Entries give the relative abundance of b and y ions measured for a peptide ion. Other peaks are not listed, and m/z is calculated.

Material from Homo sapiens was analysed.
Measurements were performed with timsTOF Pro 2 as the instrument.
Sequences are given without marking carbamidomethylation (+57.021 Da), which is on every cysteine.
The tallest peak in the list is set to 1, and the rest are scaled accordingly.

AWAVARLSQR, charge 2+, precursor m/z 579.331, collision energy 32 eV
258.124 0.87 "b2"
303.178 0.43 "y2"
329.161 0.82 "b3"
390.210 0.50 "y3"
428.229 0.43 "b4"
503.294 0.90 "y4"
655.367 0.30 "b6"
659.395 0.50 "y5"
768.452 0.40 "b7"
829.500 0.50 "y7"
855.484 1.00 "b8"
900.537 0.38 "y8"
983.542 0.57 "b9"

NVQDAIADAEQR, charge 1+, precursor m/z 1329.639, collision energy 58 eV
503.257 0.74 "y4"
618.284 1.00 "y5"
641.325 0.26 "b6"
712.362 0.49 "b7"
873.442 0.39 "y8"
898.427 0.20 "b9"
988.469 0.35 "y9"

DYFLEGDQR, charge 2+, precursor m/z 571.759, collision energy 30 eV
279.098 0.87 "b2"
475.226 0.65 "y4"
604.269 1.00 "y5"
717.353 0.40 "y6"
864.421 0.95 "y7"
1027.484 0.67 "y8"

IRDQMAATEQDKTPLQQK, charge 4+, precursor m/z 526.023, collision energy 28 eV
385.219 0.22 "b3"
403.230 0.19 "y3"
444.224 0.17 "b8++"
513.278 0.44 "b4"
516.314 0.41 "y4"
543.301 0.42 "y9++"
607.822 0.56 "y10++"
613.367 0.37 "y5"
644.318 1.00 "b5"
658.346 0.24 "y11++"
693.865 0.52 "y12++"
714.414 0.30 "y6"
715.356 0.16 "b6"
729.383 0.33 "y13++"
744.859 0.19 "b13++"
786.393 0.15 "b7"
842.509 0.54 "y7"
887.440 0.10 "b8"
957.536 0.14 "y8"
1016.483 0.10 "b9"
1085.595 0.11 "y9"
1214.638 0.25 "y10"
1315.685 0.31 "y11"
1386.722 0.16 "y12"

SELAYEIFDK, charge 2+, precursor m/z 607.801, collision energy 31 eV
330.166 0.26 "b3"
401.203 0.11 "b4"
409.208 0.16 "y3"
522.292 0.12 "y4"
651.335 0.26 "y5"
693.309 0.14 "b6"
814.398 0.38 "y6"
885.435 1.00 "y7"
998.519 0.37 "y8"

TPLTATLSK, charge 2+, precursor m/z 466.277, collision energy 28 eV
312.192 0.35 "b3"
347.229 0.30 "y3"
413.239 0.10 "b4"
448.277 0.41 "y4"
484.277 0.71 "b5"
519.314 0.28 "y5"
585.324 0.20 "b6"
620.361 0.64 "y6"
733.445 1.00 "y7"
785.440 0.22 "b8"
830.498 0.30 "y8"

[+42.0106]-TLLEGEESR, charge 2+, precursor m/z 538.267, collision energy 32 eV
257.150 0.25 "b2"
262.151 0.28 "y2"
520.236 0.13 "y4"
577.258 0.41 "y5"
706.300 0.56 "y6"
819.384 1.00 "y7"
932.468 0.25 "y8"

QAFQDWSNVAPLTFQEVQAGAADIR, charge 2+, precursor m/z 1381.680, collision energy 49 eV
474.267 0.35 "y4"
590.257 0.19 "b5"
602.326 1.00 "y6"
673.363 0.42 "y7"
801.421 0.20 "y8"
900.490 0.12 "y9"
977.411 0.62 "b8"
1029.532 0.36 "y10"
1076.480 0.11 "b9"
1147.517 0.27 "b10"
1304.659 0.50 "y12"
1686.881 0.35 "y16"

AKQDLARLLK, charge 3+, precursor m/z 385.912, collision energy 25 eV
373.281 0.90 "y3"
443.225 0.46 "b4"
478.798 0.88 "y8++"
529.382 0.60 "y4"
542.846 0.90 "y9++"
600.419 0.94 "y5"
713.503 0.47 "y6"
828.530 0.60 "y7"
956.589 1.00 "y8"